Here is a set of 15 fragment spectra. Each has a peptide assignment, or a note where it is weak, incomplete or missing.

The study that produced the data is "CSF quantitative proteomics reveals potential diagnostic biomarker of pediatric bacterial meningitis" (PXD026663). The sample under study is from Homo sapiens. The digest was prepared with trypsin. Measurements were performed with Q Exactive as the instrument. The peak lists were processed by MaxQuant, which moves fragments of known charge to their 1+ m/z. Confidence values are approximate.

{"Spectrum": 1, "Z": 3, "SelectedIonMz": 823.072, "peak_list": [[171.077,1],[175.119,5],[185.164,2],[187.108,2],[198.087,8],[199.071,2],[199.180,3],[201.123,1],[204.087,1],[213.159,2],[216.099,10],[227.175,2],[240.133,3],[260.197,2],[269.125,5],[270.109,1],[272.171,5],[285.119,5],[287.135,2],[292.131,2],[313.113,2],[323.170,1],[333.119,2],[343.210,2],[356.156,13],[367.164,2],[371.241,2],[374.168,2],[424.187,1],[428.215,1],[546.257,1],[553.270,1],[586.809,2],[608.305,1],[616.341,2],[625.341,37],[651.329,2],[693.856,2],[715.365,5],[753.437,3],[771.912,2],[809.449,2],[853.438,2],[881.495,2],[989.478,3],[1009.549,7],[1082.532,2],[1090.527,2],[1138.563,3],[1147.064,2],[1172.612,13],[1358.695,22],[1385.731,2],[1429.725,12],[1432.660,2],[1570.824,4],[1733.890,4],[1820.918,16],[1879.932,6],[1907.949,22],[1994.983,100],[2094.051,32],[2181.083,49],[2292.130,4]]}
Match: ASQSVSSS[Formyl]YLAWYQQKPGQAPR [outside chance]; alternatively ASQSVS[Formyl]SSYLAWYQQKPGQAPR [outside chance]; alternatively ASQSVSS[Formyl]SYLAWYQQKPGQAPR [outside chance]
These differ only in where the modification sits.
Peak assignments (first sequence): y1 175.119, internal SV 187.108, internal SQ-H2O 198.087, internal SQ 216.099, b3-H2O 269.125, b3-NH3 270.109, y2 272.171, b3 287.135, internal YQ 292.131, y3 343.210, b4-H2O 356.156, b4 374.168, y10 2+ 586.809, y6-NH3 608.305, y6 625.341, y12 2+ 715.365, y7 753.437, y13 2+ 771.912, y14 2+ 853.438, y8 881.495, y17-NH3 2+ 989.478, y9 1009.549, y19-NH3 2+ 1082.532, b21 2+ 1147.064, y10 1172.612, y11 1358.695, y12 1429.725, y15 1820.918, y16 1907.949, y17 1994.983, y18 2094.051, y19 2181.083, y20-NH3 2292.130

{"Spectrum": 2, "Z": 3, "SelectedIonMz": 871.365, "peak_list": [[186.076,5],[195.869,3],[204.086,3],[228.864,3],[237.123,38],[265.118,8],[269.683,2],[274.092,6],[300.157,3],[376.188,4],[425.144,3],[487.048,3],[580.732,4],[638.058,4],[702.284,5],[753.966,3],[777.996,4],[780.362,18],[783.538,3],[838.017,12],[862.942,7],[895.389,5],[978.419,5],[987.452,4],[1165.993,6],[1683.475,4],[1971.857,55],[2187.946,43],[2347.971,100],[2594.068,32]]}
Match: TYC[Carbamidomethyl]SEPEKVDKDNEDFQESNR with a sodium ion in place of a proton (+21.982 Da); the site is not settled [uncertain]
Peak assignments: a2 237.123, b2 265.118, y3 376.188, b3 425.144, y9 2+ 580.732, y11 2+ 702.284, y6 780.362, y7 895.389, y16 1971.857, y18 2187.946, y19 2347.971

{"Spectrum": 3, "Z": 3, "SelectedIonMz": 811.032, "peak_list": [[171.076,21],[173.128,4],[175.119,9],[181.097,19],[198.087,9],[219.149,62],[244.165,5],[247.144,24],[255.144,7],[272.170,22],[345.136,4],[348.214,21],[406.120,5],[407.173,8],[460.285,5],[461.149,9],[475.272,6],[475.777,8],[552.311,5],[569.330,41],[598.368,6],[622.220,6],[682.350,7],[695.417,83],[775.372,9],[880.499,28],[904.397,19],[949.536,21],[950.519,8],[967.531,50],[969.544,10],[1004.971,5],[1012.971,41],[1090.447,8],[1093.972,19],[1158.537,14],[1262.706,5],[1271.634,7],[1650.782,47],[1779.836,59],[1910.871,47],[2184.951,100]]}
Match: VFC[Carbamidomethyl]NMETGETC[Carbamidomethyl]ISANPLNVPR + a sodium ion in place of a proton (+21.982 Da) (site open) [probable]
Peak assignments: y1 175.119, a2 219.149, b2 247.144, y2-NH3 255.144, y2 272.170, y6 2+ 348.214, internal C[Carbamidomethyl]NM 406.120, b3 407.173, y9-H2O 2+ 475.272, y5 598.368, y6 695.417, y14 2+ 775.372, y8 880.499, y9-H2O 949.536, y9-NH3 950.519, y9 967.531, y18 2+ 1012.971, y15 1650.782, y16 1779.836, y17 1910.871, y19 2184.951

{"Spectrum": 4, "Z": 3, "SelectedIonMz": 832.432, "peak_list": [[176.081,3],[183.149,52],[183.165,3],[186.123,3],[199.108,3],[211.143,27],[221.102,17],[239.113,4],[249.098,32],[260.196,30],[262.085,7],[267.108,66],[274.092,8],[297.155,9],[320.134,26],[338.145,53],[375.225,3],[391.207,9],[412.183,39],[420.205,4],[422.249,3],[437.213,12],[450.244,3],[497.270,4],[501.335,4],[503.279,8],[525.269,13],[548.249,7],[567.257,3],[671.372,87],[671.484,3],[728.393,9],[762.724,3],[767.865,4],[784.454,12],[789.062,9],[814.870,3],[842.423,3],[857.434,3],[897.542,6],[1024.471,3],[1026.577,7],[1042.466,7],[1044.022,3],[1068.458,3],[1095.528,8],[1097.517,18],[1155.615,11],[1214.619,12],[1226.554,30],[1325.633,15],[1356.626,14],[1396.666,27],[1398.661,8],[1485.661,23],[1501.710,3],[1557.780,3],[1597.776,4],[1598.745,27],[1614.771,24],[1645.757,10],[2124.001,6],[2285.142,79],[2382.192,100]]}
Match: LPPTTTC[Carbamidomethyl]QQQK[Carbamidomethyl]EELLPAQDIK [favoured]
Peak assignments: a2 183.149, internal PT 199.108, b2 211.143, y2 260.196, internal TC[Carbamidomethyl] 262.085, internal PAQ 297.155, y3 375.225, internal PAQD 412.183, y4 503.279, internal PAQDI 525.269, y6 671.372, y7 784.454, y8 897.542, y9 1026.577, y17 2+ 1044.022, y10 1155.615, b13 1598.745, y19 2285.142, y20 2382.192

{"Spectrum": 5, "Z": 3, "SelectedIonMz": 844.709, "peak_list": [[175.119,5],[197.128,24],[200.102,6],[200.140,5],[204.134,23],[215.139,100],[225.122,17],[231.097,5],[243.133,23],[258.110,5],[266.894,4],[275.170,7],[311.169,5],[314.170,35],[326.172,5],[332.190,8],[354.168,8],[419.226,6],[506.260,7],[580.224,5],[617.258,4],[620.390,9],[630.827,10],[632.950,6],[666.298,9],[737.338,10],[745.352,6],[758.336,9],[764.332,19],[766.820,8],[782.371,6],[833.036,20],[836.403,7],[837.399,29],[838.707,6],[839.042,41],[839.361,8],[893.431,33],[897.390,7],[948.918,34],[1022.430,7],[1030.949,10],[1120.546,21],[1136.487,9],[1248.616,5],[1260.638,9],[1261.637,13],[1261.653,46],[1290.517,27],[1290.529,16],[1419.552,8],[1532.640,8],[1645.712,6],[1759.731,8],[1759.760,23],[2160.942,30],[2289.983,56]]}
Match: EIETYHNLLEGGQEDFESSGAGK and a sodium ion in place of a proton (+21.982 Da), position not fixed by the fragments [probable]
Peak assignments: y2 204.134, a2 215.139, b2-H2O 225.122, internal ET 231.097, b2 243.133, y3 275.170, y4 332.190, b3-H2O 354.168, y5 419.226, y6 506.260, y11-NH3 2+ 580.224, y12 2+ 617.258, y15 2+ 766.820, y8 782.371, precursor-H2O 3+ 838.707, precursor-NH3 3+ 839.042, y9 897.390, y18 2+ 948.918, y21-H2O 2+ 1136.487, y13 1290.517, y14 1419.552, y15 1532.640, y16 1645.712, y17 1759.760, y20 2160.942, y21 2289.983

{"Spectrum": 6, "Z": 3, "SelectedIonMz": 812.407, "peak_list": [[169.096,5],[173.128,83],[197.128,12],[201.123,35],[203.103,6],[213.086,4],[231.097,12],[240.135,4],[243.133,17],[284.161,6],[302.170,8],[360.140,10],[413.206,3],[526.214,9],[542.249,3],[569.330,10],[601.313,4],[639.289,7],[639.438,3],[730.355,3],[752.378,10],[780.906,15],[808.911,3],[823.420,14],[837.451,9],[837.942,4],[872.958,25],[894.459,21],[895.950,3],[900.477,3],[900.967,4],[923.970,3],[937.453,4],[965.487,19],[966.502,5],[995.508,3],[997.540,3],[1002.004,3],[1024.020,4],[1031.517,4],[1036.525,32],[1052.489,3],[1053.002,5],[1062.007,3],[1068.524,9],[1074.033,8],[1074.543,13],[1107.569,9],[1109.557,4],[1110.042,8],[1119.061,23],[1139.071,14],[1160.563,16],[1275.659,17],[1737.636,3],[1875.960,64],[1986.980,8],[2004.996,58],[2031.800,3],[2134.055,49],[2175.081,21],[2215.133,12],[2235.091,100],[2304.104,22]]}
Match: SLTEEMALREPAAAAAALLGGEEI with a sodium ion in place of a proton (+21.982 Da); the site is not settled [probable]
Peak assignments: internal PA 169.096, a2 173.128, b2 201.123, internal TE-CO 203.103, internal TE-H2O 213.086, internal TE 231.097, internal PAA 240.135, y2-H2O 243.133, b3-H2O 284.161, b3 302.170, internal TEE 360.140, b4-H2O 413.206, y5 526.214, b5-H2O 542.249, y6 639.289, y7 752.378, y16 2+ 780.906, y8 823.420, y17 2+ 837.451, y18 2+ 872.958, y9 894.459, y10 965.487, b9 1031.517, y11 1036.525, y12 1107.569, y22-NH3 2+ 1109.557, b10 1160.563, y14 1275.659, y19 1875.960, y20-H2O 1986.980, y20 2004.996, y21 2134.055, b22 2175.081, y22 2235.091, b23 2304.104

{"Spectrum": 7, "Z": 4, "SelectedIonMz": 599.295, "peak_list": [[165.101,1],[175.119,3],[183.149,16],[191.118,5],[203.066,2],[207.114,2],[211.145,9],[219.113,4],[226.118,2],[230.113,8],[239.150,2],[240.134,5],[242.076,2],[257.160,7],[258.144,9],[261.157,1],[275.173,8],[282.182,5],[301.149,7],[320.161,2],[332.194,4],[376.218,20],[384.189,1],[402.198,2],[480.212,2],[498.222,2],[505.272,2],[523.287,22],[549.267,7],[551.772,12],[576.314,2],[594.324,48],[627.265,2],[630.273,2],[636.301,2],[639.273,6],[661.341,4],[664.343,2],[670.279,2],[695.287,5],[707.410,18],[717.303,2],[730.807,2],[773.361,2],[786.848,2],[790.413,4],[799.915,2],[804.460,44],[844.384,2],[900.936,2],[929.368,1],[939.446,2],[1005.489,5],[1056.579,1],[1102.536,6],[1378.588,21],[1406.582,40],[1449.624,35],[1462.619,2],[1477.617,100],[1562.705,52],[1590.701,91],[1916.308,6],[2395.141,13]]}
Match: KGDTFSC[Carbamidomethyl]M[Carbamidomethyl]VGHEALPLAFTQK [outside chance]; alternatively KGDTFSC[Carbamidomethyl]MVGH[Carbamidomethyl]EALPLAFTQK [outside chance]
These differ only in where the modification sits.
Peak assignments (first sequence): internal LP-CO 183.149, internal AF-CO 191.118, internal LP 211.145, internal AF 219.113, internal TQ 230.113, y2-H2O 257.160, y2-NH3 258.144, y2 275.173, internal ALP 282.182, b3 301.149, internal AFT 320.161, internal LAF 332.194, y3 376.218, b4-H2O 384.189, b4 402.198, y4-H2O 505.272, y4 523.287, b5 549.267, y5-H2O 576.314, y5 594.324, b11-H2O 2+ 630.273, b6 636.301, b11 2+ 639.273, b12-NH3 2+ 695.287, y6 707.410, b13-NH3 2+ 730.807, b14-H2O 2+ 786.848, y14 2+ 799.915, y7 804.460, b15 2+ 844.384, a12 1378.588, b12 1406.582, a13 1449.624, b13 1477.617, a14 1562.705, b14 1590.701

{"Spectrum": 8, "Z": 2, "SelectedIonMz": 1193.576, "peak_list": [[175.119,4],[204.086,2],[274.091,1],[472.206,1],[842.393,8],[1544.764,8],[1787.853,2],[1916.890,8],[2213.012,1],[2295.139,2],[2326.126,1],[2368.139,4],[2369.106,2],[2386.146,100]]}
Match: LLQDEFPGIPSPLDAAVEC[Carbamidomethyl]HR and a sodium ion in place of a proton (+21.982 Da), position not fixed by the fragments [uncertain]
Peak assignments: y1 175.119, y3 472.206, y7 842.393, b14 1544.764, y17 1916.890, precursor 2386.146

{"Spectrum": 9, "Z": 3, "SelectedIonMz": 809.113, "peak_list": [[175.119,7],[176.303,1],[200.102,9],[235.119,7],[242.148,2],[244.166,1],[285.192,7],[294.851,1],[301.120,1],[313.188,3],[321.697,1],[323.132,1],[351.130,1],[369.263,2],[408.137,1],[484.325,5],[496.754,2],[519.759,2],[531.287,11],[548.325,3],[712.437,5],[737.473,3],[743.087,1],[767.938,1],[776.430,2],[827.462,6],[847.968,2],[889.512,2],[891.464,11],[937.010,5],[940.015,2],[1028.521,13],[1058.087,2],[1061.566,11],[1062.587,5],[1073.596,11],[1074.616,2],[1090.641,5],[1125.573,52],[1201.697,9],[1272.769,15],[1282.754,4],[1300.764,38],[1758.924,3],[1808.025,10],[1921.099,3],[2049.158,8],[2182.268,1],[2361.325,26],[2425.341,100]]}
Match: AGALQLLLVGDKVPHDLDM[Oxidation]LLR with a sodium ion in place of a proton (+21.982 Da); the site is not settled [probable]
Peak assignments: y1 175.119, b3 200.102, internal PH 235.119, internal LQ 242.148, a4 285.192, b4 313.188, internal GD[Cation:Na]K 323.132, y4-CH4SO 484.325, y4 548.325, y6-CH4SO 712.437, b15 2+ 767.938, y6 776.430, y7-CH4SO 827.462, y7 891.464, y8 1028.521, b11 1073.596, y9 1125.573, b12 1201.697, a13 1272.769, b13-H2O 1282.754, b13 1300.764, y15 1758.924, y17-CH4SO 1921.099, y18-CH4SO 2049.158, precursor 2425.341

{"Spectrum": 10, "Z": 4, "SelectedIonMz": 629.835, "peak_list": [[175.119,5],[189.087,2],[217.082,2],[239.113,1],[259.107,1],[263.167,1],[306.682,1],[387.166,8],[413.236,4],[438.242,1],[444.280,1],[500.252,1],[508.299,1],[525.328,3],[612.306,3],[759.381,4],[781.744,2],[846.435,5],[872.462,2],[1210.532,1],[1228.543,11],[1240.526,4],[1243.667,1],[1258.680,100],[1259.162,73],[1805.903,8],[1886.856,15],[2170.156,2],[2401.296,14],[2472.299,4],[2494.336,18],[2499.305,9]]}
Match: unidentified

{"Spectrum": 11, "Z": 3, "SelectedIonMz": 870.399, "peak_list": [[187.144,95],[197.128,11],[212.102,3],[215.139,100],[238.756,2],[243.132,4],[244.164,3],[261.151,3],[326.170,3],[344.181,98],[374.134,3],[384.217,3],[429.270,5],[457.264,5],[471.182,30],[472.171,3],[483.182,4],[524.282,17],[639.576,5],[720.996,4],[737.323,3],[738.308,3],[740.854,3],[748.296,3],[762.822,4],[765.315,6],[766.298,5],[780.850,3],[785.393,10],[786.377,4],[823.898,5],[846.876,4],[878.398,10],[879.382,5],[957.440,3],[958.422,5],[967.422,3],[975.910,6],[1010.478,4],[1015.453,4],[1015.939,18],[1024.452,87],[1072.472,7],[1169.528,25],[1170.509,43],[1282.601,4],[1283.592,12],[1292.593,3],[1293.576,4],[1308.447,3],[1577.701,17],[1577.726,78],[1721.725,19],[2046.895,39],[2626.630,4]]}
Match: unassigned

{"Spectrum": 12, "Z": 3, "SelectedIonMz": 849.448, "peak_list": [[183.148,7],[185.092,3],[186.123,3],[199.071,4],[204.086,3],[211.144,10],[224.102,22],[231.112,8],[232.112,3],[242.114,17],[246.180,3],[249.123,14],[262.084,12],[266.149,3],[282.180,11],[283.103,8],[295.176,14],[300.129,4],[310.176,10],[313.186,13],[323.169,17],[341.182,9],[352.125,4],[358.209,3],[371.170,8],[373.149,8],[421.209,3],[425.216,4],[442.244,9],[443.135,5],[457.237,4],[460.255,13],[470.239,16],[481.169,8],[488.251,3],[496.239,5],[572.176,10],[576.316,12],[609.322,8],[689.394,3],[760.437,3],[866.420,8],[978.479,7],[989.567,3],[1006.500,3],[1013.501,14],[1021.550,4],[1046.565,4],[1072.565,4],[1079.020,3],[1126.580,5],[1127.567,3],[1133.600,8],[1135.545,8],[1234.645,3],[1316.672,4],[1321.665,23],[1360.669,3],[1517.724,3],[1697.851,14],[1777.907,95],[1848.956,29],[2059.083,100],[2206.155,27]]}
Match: GPSVFPLAPSSK[Carbamidomethyl]STSGGTAALGC[Carbamidomethyl]LVK [favoured]
Peak assignments: internal PL-CO 183.148, internal PS 185.092, internal PL 211.144, b3-H2O 224.102, b3 242.114, y2 246.180, internal PLA 282.180, a4 313.186, b4-H2O 323.169, b4 341.182, internal FPL 358.209, internal PSSK[Carbamidomethyl] 457.237, a5 460.255, b5-H2O 470.239, b5 488.251, y5 576.316, y6 689.394, y7 760.437, y11 1046.565, y12 1133.600, y13 1234.645, y14 1321.665, b18-H2O 1697.851, y18 1777.907, y19 1848.956, y21 2059.083, y22 2206.155

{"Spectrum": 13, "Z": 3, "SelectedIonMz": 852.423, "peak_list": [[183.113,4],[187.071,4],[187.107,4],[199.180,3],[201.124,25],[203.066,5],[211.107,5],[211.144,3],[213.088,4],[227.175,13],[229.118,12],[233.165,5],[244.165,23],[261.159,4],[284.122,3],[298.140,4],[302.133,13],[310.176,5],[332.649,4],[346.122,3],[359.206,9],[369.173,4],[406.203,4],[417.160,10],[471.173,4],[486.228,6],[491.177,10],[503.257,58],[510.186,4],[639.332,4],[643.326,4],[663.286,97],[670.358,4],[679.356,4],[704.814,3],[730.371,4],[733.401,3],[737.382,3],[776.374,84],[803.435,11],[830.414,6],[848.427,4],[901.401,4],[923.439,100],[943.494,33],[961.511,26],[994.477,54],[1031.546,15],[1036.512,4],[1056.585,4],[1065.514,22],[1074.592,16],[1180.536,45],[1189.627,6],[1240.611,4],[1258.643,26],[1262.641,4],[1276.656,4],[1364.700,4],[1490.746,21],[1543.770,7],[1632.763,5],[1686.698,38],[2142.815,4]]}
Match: EVGTPH[Carbamidomethyl]GIILDSVDAAFIC[Carbamidomethyl]PGSSR [favoured]
Peak assignments: internal DA 187.071, internal SV 187.107, internal II-CO 199.180, a2 201.124, internal DS 203.066, b2-H2O 211.107, internal II 227.175, b2 229.118, internal FI-CO 233.165, internal FI 261.159, internal DSV-H2O 284.122, internal DSV 302.133, b4-H2O 369.173, y4 406.203, internal DSVD 417.160, y5-NH3 486.228, y5 503.257, y6 663.286, b13-H2O 2+ 679.356, y7 776.374, b8-H2O 830.414, b8 848.427, y8 923.439, b9-H2O 943.494, b9 961.511, y9 994.477, y19 2+ 1036.512, b10-H2O 1056.585, y10 1065.514, b10 1074.592, y11 1180.536, b11 1189.627, b12-H2O 1258.643, b12 1276.656, b14 1490.746, b15-H2O 1543.770

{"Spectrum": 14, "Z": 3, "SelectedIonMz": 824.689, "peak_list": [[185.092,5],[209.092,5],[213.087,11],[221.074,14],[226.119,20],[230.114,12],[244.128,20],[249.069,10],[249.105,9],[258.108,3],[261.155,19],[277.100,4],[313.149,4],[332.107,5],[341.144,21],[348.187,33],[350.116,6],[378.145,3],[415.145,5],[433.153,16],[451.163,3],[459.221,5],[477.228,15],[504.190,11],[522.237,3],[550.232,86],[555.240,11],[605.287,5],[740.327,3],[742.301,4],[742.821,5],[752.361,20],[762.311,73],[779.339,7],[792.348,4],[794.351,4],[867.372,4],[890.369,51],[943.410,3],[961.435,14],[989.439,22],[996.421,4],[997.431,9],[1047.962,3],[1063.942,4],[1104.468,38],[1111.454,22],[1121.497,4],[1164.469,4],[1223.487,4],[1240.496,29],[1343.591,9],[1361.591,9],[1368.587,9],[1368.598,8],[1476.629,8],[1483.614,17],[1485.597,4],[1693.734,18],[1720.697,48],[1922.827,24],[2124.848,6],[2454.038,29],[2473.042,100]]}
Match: M[Oxidation]FT[Dehydrated]TAPDQVDKEDEDFQESNK [uncertain]; alternatively M[Oxidation]FTT[Dehydrated]APDQVDKEDEDFQESNK [outside chance]
These differ only in where the modification sits.
Peak assignments (first sequence): internal T[Dehydrated]T 185.092, internal PD 213.087, y4-H2O 2+ 230.114, y2-NH3 244.128, internal QE 258.108, y2 261.155, b2-H2O 277.100, internal PDQ 341.144, y3 348.187, b3 378.145, y4-H2O 459.221, y4 477.228, a5 522.237, b5 550.232, internal PDQVD 555.240, y5 605.287, y12 2+ 742.301, y6 752.361, b7 762.311, y7 867.372, b8 890.369, b9 989.439, y8 996.421, y17 2+ 997.431, y18 2+ 1047.962, b10 1104.468, y9 1111.454, y10 1240.496, b12-H2O 1343.591, b12 1361.591, y11 1368.587, b13 1476.629, y12 1483.614, y14-NH3 1693.734, b15 1720.697, y16 1922.827, b18 2124.848

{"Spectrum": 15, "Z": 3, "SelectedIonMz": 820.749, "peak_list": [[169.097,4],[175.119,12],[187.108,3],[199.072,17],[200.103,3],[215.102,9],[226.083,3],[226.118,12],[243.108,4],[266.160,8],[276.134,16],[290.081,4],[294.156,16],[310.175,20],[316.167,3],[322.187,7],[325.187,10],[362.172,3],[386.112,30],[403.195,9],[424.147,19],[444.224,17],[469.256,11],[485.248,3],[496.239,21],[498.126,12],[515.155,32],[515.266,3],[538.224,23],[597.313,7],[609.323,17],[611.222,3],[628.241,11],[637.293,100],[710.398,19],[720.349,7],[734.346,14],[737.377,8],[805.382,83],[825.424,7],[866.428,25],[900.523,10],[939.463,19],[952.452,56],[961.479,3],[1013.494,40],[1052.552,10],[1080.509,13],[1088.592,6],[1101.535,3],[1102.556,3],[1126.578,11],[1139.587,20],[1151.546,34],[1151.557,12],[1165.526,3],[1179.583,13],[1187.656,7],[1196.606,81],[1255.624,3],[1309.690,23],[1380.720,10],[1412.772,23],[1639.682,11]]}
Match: [Carbamidomethyl]-HVEDVPAFQALGSLNDLQFFR [uncertain]; alternatively H[Carbamidomethyl]VEDVPAFQALGSLNDLQFFR [outside chance]
These differ only in where the modification sits.
Peak assignments (first sequence): internal PA 169.097, y1 175.119, internal DV-CO 187.108, internal QA 200.103, internal DV 215.102, a2 266.160, internal FQ 276.134, b2 294.156, internal PAF 316.167, y2 322.187, b7 2+ 403.195, internal PAFQ 444.224, y3 469.256, b4 538.224, y4 597.313, b5 637.293, y5 710.398, b6 734.346, b7 805.382, y6 825.424, y7 939.463, b8 952.452, y8 1052.552, b9 1080.509, y9 1139.587, b10 1151.546, y10-NH3 1179.583, y10 1196.606, y11 1309.690, y12 1380.720